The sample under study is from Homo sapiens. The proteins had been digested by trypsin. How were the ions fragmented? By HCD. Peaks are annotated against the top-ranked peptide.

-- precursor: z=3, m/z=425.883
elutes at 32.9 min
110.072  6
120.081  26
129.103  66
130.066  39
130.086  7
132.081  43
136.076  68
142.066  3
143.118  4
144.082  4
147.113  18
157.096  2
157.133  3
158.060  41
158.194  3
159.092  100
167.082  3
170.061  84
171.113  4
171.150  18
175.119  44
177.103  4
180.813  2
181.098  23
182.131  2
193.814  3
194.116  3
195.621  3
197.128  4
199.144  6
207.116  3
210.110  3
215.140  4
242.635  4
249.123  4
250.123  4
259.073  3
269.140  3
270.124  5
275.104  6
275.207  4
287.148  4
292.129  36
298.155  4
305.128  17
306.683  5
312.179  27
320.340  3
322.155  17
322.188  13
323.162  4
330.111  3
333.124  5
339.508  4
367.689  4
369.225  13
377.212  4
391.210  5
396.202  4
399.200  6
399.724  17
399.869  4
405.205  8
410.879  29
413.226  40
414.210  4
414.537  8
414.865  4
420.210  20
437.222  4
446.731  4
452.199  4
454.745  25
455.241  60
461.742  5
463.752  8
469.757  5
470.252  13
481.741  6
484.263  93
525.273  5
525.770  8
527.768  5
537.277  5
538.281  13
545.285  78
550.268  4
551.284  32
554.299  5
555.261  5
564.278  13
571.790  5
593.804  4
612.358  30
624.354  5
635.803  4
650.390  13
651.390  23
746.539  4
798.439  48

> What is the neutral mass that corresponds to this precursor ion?
Using (m/z − 1.00728) × 3, the mass is 1274.627 Da.

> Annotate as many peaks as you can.
110.07 imm(H) | 136.08 imm(Y) | 159.09 imm(W) | 175.12 y1 | 207.12 y3²⁺ | 242.64 y4²⁺ | 292.13 int. YQ | 306.68 y5²⁺ | 312.18 y2 | 322.16 a2 | 391.21 y6-NH3²⁺ | 396.20 y3-NH3 | 399.72 y6²⁺ | 413.23 y3 | 420.21 p-NH3³⁺ | 454.75 y7-H2O²⁺ | 455.24 y7-NH3²⁺ | 463.75 y7²⁺ | 484.26 y4 | 545.29 y8²⁺ | 612.36 y5 | 798.44 y6

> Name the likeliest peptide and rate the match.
{"WYQWKATHR": "99%"}

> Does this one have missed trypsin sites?
1 skipped, after K5.

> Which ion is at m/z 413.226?
At m/z 413.226 the ion is y3, which denotes the last 3 residues (THR), charge 1+.

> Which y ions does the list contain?
y1, y2, y3, y4, y5, y6, y7 and y8.

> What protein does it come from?
Cathepsin L2 (CTSV, O60911), residues 29 to 37.